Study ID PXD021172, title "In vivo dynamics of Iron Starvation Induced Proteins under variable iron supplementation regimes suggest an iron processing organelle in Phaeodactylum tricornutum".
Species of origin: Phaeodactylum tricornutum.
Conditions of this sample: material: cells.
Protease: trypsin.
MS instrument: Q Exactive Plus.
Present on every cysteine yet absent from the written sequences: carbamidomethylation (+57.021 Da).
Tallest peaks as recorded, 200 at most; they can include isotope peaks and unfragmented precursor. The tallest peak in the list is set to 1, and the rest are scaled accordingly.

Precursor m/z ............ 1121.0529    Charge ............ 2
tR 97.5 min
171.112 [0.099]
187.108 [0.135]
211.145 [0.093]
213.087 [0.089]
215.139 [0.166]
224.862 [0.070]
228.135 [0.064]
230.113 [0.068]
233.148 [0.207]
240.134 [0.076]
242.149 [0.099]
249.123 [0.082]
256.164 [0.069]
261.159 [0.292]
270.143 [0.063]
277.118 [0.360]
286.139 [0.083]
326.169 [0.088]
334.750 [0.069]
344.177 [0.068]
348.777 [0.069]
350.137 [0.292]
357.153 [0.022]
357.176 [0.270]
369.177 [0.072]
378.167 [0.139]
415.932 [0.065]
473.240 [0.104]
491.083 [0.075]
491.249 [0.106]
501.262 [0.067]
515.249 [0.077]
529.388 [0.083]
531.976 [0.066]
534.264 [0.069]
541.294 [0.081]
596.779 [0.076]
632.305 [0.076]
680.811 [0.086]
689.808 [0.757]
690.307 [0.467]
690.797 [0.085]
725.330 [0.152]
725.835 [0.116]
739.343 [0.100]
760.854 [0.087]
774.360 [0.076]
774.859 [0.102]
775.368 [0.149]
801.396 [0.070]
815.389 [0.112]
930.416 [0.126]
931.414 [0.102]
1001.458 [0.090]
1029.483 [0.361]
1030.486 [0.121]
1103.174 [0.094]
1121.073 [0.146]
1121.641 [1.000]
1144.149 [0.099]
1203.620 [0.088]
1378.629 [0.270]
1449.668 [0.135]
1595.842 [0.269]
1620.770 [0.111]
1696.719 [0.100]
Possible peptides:
1) VSADKGQEDVYADVAALFETL [very high, 99%]
Mods: none
Calculated mass: 2240.0849 Da
Error: +2.8 ppm
Explained intensity: 49%
Bond coverage: 11 of 20
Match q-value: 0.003
Organism: Phaeodactylum tricornutum
Precursor neutral mass: 2240.091 Da
Residues whose order the peaks leave open: V1-S2, A3-K5, G6-E8, A16-E19, T20-L21
Ions assigned:
233.148  y2
187.108  b2
501.262  b5
815.389  b8
930.416  b9
1029.483  b10
515.249  b10^2
596.779  b11^2
632.305  b12^2
1378.629  b13
689.808  b13^2
739.343  b14^2
774.859  b15^2
215.139  y2-H2O
344.177  y3-H2O
491.249  y4-H2O
240.134  b3-H2O
680.811  b13-H2O^2
242.149  internal-VAA
256.164  internal-AAL
286.139  internal-ADV
350.137  internal-YAD
357.176  internal-ADVA
378.167  internal-DVY
690.307  b13^2 iso1
775.368  b15^2 iso1
931.414  b9 iso1
1030.486  b10 iso1